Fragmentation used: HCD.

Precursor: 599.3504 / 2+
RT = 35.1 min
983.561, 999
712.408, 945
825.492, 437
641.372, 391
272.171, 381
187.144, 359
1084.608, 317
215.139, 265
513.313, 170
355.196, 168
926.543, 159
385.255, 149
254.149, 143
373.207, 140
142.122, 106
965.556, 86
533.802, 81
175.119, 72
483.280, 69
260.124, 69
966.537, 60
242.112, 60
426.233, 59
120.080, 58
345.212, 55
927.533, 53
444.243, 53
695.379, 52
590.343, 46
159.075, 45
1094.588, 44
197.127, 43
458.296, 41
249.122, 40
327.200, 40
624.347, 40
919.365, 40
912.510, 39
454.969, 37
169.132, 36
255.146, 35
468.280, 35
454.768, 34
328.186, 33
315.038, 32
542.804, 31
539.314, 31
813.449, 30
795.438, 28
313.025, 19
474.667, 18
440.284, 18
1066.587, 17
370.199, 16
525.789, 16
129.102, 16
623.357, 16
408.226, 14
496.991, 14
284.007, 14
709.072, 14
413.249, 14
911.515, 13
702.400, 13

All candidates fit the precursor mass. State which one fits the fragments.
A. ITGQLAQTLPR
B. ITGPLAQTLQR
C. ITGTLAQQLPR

Choice C (ITGTLAQQLPR). Looking at matched b and y ions, we get 11 for A, 6 for B and 14 for C.

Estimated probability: 0.99
Peak annotations: int(TG) (159.08) | y1 (175.12) | a2 (187.14) | b2-H2O (197.13) | b2 (215.14) | int(TGT-H2O) (242.11) | b3-H2O (254.15) | y2-NH3 (255.15) | int(TGT) (260.12) | y2 (272.17) | a4 (345.21) | b4-H2O (355.20) | b4 (373.21) | y3 (385.26) | y7++ (413.25) | y8-H2O++ (454.77) | b5-H2O (468.28) | y9-H2O++ (483.28) | y4 (513.31) | y10-H2O++ (533.80) | b6-H2O (539.31) | y10++ (542.80) | prec-H2O++ (590.34) | y5-NH3 (624.35) | y5 (641.37) | y6-NH3 (695.38) | y6 (712.41) | b8-H2O (795.44) | b8 (813.45) | y7 (825.49) | y9-H2O (965.56) | y9-NH3 (966.54) | y9 (983.56) | y10 (1084.61)